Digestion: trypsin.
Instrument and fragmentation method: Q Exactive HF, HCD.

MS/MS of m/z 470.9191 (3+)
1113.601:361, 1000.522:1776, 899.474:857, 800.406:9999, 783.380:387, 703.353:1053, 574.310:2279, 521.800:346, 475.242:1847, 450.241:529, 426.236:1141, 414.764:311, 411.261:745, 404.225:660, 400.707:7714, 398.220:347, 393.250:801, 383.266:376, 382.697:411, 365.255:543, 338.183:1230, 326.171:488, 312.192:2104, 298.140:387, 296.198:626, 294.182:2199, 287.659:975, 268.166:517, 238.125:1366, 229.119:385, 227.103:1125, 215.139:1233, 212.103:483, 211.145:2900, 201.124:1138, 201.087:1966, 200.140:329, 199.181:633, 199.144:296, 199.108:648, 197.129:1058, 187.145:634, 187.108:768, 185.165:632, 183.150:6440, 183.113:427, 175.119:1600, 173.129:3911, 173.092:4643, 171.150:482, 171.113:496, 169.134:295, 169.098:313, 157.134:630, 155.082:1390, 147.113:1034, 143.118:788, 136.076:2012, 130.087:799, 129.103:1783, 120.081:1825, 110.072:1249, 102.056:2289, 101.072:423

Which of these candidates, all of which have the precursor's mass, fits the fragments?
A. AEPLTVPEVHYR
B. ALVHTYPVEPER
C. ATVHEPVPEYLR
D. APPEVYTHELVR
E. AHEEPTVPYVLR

Candidate A.

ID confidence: 99%
Fragment matches:
175.119,y1
338.183,y2
475.242,y3
238.125,y3++
574.310,y4
287.659,y4++
703.353,y5
800.406,y6
400.707,y6++
899.474,y7
450.241,y7++
1000.522,y8
1113.601,y9
404.225,y10+++
201.087,b2
298.140,b3
783.380,y6-NH3
173.092,a2
169.134,internal VP-CO
173.129,internal TV-CO
183.113,internal TV-H2O
183.150,internal PL-CO
187.145,internal LT-CO
197.129,internal VP
199.108,internal EP-CO
201.124,internal TV
211.145,internal PL
215.139,internal LT
227.103,internal EP
229.119,internal EV
294.182,internal PLT-H2O
312.192,internal PLT
326.171,internal VPE
411.261,internal PLTV
102.056,imm(E)
110.072,imm(H)
136.076,imm(Y)